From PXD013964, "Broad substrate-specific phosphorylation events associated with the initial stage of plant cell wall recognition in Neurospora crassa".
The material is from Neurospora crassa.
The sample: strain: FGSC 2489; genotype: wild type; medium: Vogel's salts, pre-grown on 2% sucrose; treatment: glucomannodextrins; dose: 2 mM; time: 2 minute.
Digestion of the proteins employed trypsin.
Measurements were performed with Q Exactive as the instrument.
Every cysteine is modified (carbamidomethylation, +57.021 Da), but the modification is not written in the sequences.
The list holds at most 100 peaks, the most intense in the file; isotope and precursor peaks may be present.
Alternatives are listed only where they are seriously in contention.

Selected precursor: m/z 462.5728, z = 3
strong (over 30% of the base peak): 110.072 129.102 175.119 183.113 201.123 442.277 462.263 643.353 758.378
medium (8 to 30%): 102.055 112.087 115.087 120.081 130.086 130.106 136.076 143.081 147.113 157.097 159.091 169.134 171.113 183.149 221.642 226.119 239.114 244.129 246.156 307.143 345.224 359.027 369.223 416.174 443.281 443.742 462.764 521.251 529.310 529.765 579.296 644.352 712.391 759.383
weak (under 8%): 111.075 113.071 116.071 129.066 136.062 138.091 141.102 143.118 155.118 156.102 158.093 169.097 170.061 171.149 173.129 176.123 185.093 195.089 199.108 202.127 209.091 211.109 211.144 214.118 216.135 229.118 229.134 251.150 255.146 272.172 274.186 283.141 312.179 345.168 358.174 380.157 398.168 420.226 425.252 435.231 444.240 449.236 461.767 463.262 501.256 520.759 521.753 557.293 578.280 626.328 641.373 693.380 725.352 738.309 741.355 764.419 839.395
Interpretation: EVVGDKDNSPVAR, 99%
Modified residues: none | Calculated mass: 1384.6947 Da | Precursor mass error: +1.4 ppm | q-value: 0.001 | Protein match: Curved DNA-binding protein (NCU00422, U9W548) | Location: 327-339 | Residues whose order the peaks leave open: E1-V2
Fragment assignments:
int(VG-CO)	129.10
y4	442.28
a2	201.12
y1	175.12
y7	758.38
y6	643.35
int(VG)	157.10
y5	529.31
y3	345.22
y2	246.16
y7 isotope	759.38
y10²⁺	529.77
y8²⁺	443.74
y4 isotope	443.28
y6 isotope	644.35
y11²⁺	579.30
a1	102.06
int(GDKD)	416.17
b10²⁺	521.25
y4²⁺	221.64
int(VG-CO) isotope	130.11
int(VA)	171.11
int(DK)	244.13
immonium R-NH3	112.09
y1-NH3	158.09
int(SP)	185.09
y7-NH3	741.36
int(DK-CO)	216.14
y8²⁺ isotope	444.24
b2-H2O	211.11
b2	229.12
y4-NH3	425.25
a2 isotope	202.13
int(VA-CO)	143.12
y8-NH3²⁺	435.23
y9²⁺	501.26
b7-H2O	725.35
y1 isotope	176.12
b10²⁺ isotope	521.75
y6-NH3	626.33
y10-H2O²⁺	520.76
b8-H2O	839.40
int(KDN)	358.17